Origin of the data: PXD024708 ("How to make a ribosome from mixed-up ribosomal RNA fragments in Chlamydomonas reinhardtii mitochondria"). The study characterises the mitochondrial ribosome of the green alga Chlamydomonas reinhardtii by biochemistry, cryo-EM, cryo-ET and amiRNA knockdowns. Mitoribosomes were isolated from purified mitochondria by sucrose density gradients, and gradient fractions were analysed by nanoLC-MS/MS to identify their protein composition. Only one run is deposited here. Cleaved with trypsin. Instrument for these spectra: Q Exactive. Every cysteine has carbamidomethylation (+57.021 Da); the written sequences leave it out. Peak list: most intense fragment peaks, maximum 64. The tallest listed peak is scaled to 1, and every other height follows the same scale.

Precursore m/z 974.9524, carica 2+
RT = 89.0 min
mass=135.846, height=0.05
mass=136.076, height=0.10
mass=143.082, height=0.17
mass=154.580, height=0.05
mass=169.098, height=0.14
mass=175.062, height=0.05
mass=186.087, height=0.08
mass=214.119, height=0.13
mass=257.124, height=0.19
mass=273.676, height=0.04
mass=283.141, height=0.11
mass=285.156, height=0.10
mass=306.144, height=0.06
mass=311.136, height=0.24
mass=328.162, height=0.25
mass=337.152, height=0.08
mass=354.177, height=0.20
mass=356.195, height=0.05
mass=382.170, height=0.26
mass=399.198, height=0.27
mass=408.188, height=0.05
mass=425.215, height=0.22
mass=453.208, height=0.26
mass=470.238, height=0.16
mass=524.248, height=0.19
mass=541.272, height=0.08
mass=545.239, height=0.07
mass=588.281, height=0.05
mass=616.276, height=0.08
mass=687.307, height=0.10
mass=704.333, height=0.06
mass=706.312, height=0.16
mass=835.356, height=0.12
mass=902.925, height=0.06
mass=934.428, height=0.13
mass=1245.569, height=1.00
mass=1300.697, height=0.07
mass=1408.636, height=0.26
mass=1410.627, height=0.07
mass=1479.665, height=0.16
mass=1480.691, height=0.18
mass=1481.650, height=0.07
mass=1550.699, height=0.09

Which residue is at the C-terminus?
R, arginine.

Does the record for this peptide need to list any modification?
Nope.

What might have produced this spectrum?
#1 AAANAAAYPVDVEHSFCR | 99%

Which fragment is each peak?
immonium Y at 136.076, b2 at 143.082, AN internal at 186.087, b3 at 214.119, AAN internal at 257.124, AAY internal at 306.144, b4-NH3 at 311.136, b4 at 328.162, b5-NH3 at 382.170, b5 at 399.198, b6-NH3 at 453.208, b6 at 470.238, b7-NH3 at 524.248, b7 at 541.272, b8-NH3 at 687.307, b8 at 704.333, y5 at 706.312, y6 at 835.356, y7 at 934.428, y10 at 1245.569, y11 at 1408.636, y12 at 1479.665, y13 at 1550.699

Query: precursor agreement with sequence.
m/z calculated: 974.9521. Resulting error: +0.3 ppm.

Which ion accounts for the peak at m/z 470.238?
The signal at m/z 470.238 corresponds to b6, namely the first 6 residues (AAANAA), charge 1+.

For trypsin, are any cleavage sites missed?
None were missed.